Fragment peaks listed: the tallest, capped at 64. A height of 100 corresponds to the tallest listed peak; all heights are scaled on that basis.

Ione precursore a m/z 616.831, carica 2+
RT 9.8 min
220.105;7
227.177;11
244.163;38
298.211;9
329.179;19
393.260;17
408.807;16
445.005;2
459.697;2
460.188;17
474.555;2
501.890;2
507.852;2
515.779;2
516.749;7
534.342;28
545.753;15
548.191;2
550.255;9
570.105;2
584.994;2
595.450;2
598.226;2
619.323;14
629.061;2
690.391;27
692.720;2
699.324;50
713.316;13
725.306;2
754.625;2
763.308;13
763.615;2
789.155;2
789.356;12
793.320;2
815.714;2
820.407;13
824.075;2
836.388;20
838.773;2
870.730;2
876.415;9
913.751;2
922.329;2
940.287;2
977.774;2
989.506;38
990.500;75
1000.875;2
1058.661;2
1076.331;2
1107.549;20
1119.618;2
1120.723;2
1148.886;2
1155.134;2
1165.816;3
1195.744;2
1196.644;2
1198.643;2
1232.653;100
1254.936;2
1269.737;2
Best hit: LIAVHPENDPK
Estimated probability: 0.95
Mods: none
Chemical formula: C55H89N15O17
Calculated mass: 1231.6561 Da
Explained intensity: 43%
Cleavages seen: 5 of 10
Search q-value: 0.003
Observed mass: 1231.647 Da
Order not shown by the fragments: P6-D9, P10-K11
Identified fragments:
220.105;7 [none]
227.177;11 [b2]
244.163;38 [y2]
298.211;9 [b3]
329.179;19 [none]
393.260;17 [none]
408.807;16 [none]
445.005;2 [none]
459.697;2 [none]
460.188;17 [none]
474.555;2 [none]
501.890;2 [none]
507.852;2 [none]
515.779;2 [none]
516.749;7 [none]
534.342;28 [b5]
545.753;15 [none]
548.191;2 [none]
550.255;9 [none]
570.105;2 [none]
584.994;2 [none]
595.450;2 [none]
598.226;2 [none]
619.323;14 [none]
629.061;2 [none]
690.391;27 [none]
692.720;2 [none]
699.324;50 [y6]
713.316;13 [none]
725.306;2 [none]
754.625;2 [none]
763.308;13 [none]
763.615;2 [none]
789.155;2 [none]
789.356;12 [none]
793.320;2 [none]
815.714;2 [none]
820.407;13 [none]
824.075;2 [none]
836.388;20 [y7]
838.773;2 [none]
870.730;2 [none]
876.415;9 [none]
913.751;2 [none]
922.329;2 [none]
940.287;2 [none]
977.774;2 [none]
989.506;38 [b9]
990.500;75 [none]
1000.875;2 [none]
1058.661;2 [none]
1076.331;2 [none]
1107.549;20 [none]
1119.618;2 [none]
1120.723;2 [none]
1148.886;2 [none]
1155.134;2 [none]
1165.816;3 [none]
1195.744;2 [none]
1196.644;2 [none]
1198.643;2 [none]
1232.653;100 [prec]
1254.936;2 [none]
1269.737;2 [none]

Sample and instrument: The digest was prepared with trypsin. Spectra were acquired on timsTOF Pro.